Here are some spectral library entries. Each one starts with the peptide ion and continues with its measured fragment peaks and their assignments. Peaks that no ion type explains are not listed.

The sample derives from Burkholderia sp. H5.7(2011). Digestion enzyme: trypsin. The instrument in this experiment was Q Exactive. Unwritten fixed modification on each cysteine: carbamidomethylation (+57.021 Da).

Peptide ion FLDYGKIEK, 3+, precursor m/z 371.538
84.081	14	immonium K-17
86.097	44	immonium L/I
88.040	2	immonium D
120.081	100	immonium F
129.102	15	y(1)-18
130.086	5	y(1)-17
136.075	14	immonium Y
147.113	7	y(1)
186.123	6	internal GK
201.123	7	internal LD-28
229.118	6	internal LD
233.164	16	a(2)
258.145	3	y(2)-18
261.160	2	b(2)
276.155	3	y(2)
349.187	2	internal YGK
369.212	12	y(6)^2
389.239	5	y(3)
426.726	6	y(7)^2
462.272	3	internal YGKI
483.269	4	y(8)^2
517.334	2	y(4)
574.355	19	y(5)
737.417	10	y(6)
852.447	11	y(7)
Confidence in the match: 0.99

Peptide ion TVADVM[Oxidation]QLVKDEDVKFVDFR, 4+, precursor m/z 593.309
173.129	100	a(2)
175.119	5	y(1)
201.124	20	b(2)
228.172	4	internal VK
276.101	3	internal M[Oxidation]Q
286.140	5	internal VAD
322.187	60	y(2)
406.227	5	y(6)^2
433.175	3	internal ADVM[Oxidation]
437.215	4	y(3)
455.761	8	y(7)^2
490.268	3	internal DVKF
536.283	7	y(4)
577.799	3	y(9)^2
662.017	3	y(16)^3
683.352	31	y(5)
699.357	7	y(11)^2
724.036	6	y(18)^3
748.894	7	y(12)^2
805.435	6	y(13)^2
811.449	9	y(6)
860.955	4	y(14)-17^2
869.464	5	y(14)^2
942.988	4	y(15)^2
Confidence in the match: 0.99

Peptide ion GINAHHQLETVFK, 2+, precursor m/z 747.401
110.072	24	immonium H
120.081	33	immonium F
129.103	54	y(1)-18
130.087	27	y(1)-17
143.118	25	a(2)
147.113	55	y(1)
171.114	13	b(2)
276.172	16	y(2)-18
285.157	27	b(3)
294.182	100	y(2)
393.251	15	y(3)
465.258	29	a(5)
493.253	28	b(5)
500.752	30	b(9)^2
542.271	64	b(10)-18^2
551.277	44	b(10)^2
569.804	20	y(9)^2
591.807	12	b(11)-18^2
592.303	14	b(11)-17^2
600.807	11	b(11)^2
602.319	14	a(6)
630.312	24	b(6)
662.346	16	y(11)^2
736.430	13	y(6)
738.387	11	parent-18^2
738.886	17	parent-17^2
758.370	25	b(7)
864.487	19	y(7)
871.456	18	b(8)
1000.502	22	b(9)
1001.536	56	y(8)
1083.536	25	b(10)-18
1101.551	14	b(10)
1138.604	25	y(9)
1182.601	22	b(11)-18
1200.616	23	b(11)
Confidence in the match: 0.99